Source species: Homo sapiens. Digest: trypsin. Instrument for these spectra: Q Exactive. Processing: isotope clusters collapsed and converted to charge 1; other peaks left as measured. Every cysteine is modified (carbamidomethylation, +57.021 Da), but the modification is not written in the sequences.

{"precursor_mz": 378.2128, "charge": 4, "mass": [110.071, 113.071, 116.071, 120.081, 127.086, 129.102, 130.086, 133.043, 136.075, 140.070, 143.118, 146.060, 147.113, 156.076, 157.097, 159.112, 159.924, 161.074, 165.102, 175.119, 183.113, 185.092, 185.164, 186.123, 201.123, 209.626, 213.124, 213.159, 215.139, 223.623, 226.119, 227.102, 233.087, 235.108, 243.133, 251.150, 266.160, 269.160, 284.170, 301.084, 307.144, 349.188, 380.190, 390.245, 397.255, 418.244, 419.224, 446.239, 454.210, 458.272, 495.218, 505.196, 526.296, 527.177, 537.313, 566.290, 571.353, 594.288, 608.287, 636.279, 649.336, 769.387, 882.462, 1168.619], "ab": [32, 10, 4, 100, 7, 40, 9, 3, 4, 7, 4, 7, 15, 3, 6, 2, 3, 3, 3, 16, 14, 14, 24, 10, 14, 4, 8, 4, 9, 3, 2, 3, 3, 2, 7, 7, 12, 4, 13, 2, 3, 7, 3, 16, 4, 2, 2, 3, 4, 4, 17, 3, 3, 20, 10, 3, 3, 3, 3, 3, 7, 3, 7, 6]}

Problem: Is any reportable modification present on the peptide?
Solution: No, none.

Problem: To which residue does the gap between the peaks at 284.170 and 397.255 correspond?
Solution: Difference 113.085, in line with leucine or isoleucine (L/I) (residue mass 113.084).

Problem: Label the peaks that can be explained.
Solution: 147.11 -> y1, 284.17 -> y2, 397.26 -> y3, 526.30 -> y4, 769.39 -> y6, 882.46 -> y7, 1168.62 -> y10, 649.34 -> y11++, 213.16 -> b2, 129.10 -> y1-H2O, 130.09 -> y1-NH3, 266.16 -> y2-H2O, 185.16 -> a2, 380.19 -> EIH internal, 110.07 -> H immonium

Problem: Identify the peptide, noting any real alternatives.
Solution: VIETGKIDQEIHK - very strong, 99%

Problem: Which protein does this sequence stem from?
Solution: Contactin-associated protein-like 2 (CNTNAP2, Q9UHC6), residues 1157 to 1169.

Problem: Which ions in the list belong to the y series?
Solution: y1, y2, y3, y4, y6, y7, y10 and y11.